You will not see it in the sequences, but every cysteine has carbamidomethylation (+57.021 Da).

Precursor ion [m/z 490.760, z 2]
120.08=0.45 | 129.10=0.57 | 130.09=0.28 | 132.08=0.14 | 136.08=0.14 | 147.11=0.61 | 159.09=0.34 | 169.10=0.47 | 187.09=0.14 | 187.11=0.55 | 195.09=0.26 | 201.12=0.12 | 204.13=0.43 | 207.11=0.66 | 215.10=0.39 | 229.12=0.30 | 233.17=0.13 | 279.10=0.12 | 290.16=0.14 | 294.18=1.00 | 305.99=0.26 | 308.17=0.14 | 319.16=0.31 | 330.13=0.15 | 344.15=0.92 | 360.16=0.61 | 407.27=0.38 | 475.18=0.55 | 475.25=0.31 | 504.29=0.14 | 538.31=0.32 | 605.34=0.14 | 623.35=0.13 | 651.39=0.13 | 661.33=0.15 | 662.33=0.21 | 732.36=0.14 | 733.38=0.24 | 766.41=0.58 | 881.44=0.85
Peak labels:
immonium F	120.08
y1-H2O+	129.10
y1-NH3+	130.09
y1+	147.11
a2+	187.11
int. DL-CO	201.12
b2+	215.10
int. DL	229.12
y2+	294.18
b3+	330.13
int. DDL	344.15
int. DLM	360.16
y3+	407.27
int. DDLM	475.18
y4+	538.31
y5+	651.39
y6+	766.41
y7+	881.44
Peptide: VDDLMIFK, very likely / VDDIIMFK, long shot
Formula: C45H73N9O13S
Monoisotopic mass: 979.5049 Da
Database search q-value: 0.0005
Species: Clostridioides difficile
Measured neutral mass: 979.505 Da
Residues whose order the peaks leave open: none

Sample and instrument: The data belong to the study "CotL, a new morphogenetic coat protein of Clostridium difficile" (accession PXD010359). Source organism: Clostridioides difficile 630. The proteins were cleaved with trypsin. Spectra from Q Exactive HF, fragmentation method HCD.